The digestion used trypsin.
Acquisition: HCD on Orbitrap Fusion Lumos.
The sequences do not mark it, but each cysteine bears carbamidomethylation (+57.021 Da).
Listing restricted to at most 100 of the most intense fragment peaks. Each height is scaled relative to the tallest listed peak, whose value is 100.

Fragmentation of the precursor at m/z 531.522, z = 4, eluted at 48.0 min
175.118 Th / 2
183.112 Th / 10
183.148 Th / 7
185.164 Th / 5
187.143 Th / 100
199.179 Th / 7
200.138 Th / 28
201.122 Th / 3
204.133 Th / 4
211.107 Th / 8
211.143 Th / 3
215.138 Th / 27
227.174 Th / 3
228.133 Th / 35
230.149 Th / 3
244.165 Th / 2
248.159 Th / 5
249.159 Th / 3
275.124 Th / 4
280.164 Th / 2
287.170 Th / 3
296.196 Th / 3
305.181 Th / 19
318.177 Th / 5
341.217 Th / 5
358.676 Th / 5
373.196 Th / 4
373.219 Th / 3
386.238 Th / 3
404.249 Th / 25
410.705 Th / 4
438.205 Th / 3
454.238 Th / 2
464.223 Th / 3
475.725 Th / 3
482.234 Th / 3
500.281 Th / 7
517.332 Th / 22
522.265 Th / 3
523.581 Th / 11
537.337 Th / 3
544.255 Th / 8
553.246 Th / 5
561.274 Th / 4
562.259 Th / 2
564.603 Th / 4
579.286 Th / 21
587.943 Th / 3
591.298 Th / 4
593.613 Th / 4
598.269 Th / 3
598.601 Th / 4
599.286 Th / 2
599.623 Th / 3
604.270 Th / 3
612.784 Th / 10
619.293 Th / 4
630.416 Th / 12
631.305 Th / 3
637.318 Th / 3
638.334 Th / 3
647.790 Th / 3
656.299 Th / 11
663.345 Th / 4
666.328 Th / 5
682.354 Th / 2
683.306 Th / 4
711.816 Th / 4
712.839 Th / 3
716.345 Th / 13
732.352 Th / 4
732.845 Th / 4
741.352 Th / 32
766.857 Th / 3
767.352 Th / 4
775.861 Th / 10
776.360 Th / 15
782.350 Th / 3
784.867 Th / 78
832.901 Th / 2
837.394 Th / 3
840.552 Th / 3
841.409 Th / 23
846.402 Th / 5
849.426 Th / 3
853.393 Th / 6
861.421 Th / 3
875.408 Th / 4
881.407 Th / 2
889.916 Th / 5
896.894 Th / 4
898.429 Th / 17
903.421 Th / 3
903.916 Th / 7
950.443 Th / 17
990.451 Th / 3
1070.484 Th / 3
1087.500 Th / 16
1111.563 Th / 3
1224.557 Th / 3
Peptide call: TLLNISGLSHHYAHGGFNGK [0.99]
Mods: none
Explained intensity: 67%
Bonds covered: 15 of 19
Neutral mass: 2122.059 Da
Order not fixed by the main ion series: T1-L2, Y12-A13, G16-F17, G19-K20
Fragment matches: 183.11 is internal-IS-18, 187.14 is a2, 199.18 is internal-LL-28, 200.14 is internal-LN-28, 201.12 is internal-IS, 204.13 is y2, 215.14 is b2, 227.17 is internal-LL, 228.13 is internal-LN, 275.12 is internal-HH, 318.18 is y3, 341.22 is internal-LLN, 358.68 is y7^2, 475.73 is y9^2, 522.27 is y5, 523.58 is y15^3, 537.34 is b5-18, 544.26 is y10^2, 561.27 is y16^3, 562.26 is y6-17, 579.29 is y6, 599.29 is y17^3, 599.62 is y17^3 iso1, 604.27 is y11-17^2, 612.78 is y11^2, 647.79 is y12-17^2, 656.30 is y12^2, 712.84 is y13^2, 716.35 is y7, 732.35 is y14-18^2, 732.85 is y14-17^2, 741.35 is y14^2, 775.86 is y15-18^2, 776.36 is y15-17^2, 784.87 is y15^2, 832.90 is y16-17^2, 841.41 is y16^2, 889.92 is y17-17^2, 898.43 is y17^2, 950.44 is y9, 1070.48 is y10-17, 1087.50 is y10, 1224.56 is y11